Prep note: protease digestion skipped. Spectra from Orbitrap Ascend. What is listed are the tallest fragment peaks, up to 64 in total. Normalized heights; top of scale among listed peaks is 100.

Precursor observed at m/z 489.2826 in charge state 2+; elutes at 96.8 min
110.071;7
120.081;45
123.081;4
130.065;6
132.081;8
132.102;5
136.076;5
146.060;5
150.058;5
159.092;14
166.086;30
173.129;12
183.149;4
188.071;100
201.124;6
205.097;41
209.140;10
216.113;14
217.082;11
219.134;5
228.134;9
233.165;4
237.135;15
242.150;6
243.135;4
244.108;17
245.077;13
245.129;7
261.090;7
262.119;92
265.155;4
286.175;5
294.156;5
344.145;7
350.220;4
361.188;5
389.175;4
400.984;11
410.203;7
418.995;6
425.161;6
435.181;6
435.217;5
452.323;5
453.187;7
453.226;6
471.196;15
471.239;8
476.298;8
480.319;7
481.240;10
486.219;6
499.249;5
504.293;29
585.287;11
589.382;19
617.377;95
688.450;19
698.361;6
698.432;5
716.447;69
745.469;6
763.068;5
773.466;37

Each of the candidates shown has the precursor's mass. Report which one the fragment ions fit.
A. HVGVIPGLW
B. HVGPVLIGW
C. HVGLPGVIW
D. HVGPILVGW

HVGPILVGW, listed as D. b and y ions matched to peaks: 4 for A, 6 for B, 5 for C and 9 for D.

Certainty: secure, 99%
Fragment assignments: [(617.377, "b6"), (262.119, "y2"), (716.447, "b7"), (205.097, "y1"), (773.466, "b8"), (504.293, "b5"), (589.382, "a6"), (688.450, "a7"), (244.108, "y2-H2O"), (237.135, "b2"), (159.092, "imm. W"), (209.140, "a2"), (476.298, "a5"), (480.319, "int. PILVG"), (110.071, "imm. H"), (745.469, "a8"), (294.156, "b3"), (698.432, "b7-H2O"), (361.188, "y3")]